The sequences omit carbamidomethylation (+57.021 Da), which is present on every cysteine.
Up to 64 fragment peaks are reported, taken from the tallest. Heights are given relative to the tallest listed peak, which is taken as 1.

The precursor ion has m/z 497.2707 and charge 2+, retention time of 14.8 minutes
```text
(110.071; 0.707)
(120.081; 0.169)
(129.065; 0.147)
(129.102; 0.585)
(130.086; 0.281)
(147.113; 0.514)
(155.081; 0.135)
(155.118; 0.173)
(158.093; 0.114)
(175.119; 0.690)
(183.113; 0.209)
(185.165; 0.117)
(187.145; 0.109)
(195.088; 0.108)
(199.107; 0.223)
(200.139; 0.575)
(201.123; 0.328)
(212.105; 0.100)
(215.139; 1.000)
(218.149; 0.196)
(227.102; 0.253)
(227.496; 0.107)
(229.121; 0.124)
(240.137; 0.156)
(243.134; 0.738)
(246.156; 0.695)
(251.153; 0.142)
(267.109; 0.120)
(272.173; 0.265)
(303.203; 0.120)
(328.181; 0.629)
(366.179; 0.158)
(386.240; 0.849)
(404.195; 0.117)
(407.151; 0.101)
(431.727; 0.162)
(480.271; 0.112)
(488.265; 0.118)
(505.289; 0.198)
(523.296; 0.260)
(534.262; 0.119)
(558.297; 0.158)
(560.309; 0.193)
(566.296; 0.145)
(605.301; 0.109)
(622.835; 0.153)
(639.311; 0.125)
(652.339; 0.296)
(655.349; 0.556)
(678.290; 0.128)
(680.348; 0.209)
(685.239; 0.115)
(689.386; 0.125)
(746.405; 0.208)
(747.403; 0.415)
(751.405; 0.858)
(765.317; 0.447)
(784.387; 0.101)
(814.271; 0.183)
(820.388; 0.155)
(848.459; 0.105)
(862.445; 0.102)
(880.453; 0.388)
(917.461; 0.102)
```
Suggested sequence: LEVEHPAAK (confident)
Mods: none; Formula: C44H72N12O14; Calculated monoisotopic mass: 992.5291 Da; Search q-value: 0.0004; Organism: Bos taurus; Peptide ends: one end was not made by the enzyme; Order not shown by the fragments: P6-A7
Interpreted peaks:
110.071	immonium H
129.102	y1-H2O+
130.086	y1-NH3+
147.113	y1+
200.139	y2-H2O+
201.123	y2-NH3+
215.139	a2+
218.149	y2+
243.134	b2+
366.179	int VEH
386.240	y4+
431.727	y8-H2O++
488.265	p-H2O++
523.296	y5+
652.339	y6+
751.405	y7+
862.445	y8-H2O+
880.453	y8+

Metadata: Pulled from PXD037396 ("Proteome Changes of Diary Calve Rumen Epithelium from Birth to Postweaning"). The sample was prepared from Bos taurus. The sample: strain: Holstein; material: rumen epithelium. Proteins were cut into peptides with trypsin. Acquisition details: instrument Q Exactive HF, fragmentation HCD.